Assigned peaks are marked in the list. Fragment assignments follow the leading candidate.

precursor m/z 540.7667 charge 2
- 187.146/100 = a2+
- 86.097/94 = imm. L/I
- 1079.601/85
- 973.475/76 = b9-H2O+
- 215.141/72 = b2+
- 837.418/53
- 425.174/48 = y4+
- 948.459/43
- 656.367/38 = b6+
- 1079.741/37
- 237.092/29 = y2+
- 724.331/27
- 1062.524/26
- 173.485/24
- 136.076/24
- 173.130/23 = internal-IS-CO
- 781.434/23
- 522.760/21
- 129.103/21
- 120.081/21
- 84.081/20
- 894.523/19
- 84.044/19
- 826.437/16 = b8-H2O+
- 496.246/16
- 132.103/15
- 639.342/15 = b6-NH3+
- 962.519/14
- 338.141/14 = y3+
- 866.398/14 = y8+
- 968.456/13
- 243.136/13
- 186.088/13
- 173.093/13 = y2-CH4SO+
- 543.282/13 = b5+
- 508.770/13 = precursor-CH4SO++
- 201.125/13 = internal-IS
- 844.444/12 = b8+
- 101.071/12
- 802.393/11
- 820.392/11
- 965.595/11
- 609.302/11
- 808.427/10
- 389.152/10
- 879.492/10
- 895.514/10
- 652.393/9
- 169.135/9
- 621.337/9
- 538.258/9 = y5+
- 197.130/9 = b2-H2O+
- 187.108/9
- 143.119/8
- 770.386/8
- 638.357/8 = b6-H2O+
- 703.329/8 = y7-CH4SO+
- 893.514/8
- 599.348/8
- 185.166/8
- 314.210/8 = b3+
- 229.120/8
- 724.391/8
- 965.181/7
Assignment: TLVDNISTM(+15.99)A
Chance of being right: 0.99
Modified residues: oxidation on M9 | Calculated mass: 1079.5169 Da | Bonds covered: 6 of 9 | Species: Homo sapiens | Measured neutral mass: 1079.519 Da | Order not fixed by the main ion series: T1-L2, D4-N5, M9-A10

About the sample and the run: This sample is of Homo sapiens origin. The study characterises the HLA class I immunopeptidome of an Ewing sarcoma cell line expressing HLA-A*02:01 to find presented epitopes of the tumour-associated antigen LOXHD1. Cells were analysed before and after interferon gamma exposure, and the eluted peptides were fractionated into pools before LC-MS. Experimental condition: run type: fraction series; strain: SK-N-MC expressing HLA-A*02:01; material: cells; health: Ewing sarcoma; treatment: untreated; extract: HLA class I peptides (bb7.2 immunoprecipitation); fraction: 10. The peptides under study were measured in the absence of a protease digestion step. For these measurements the instrument was Orbitrap Fusion.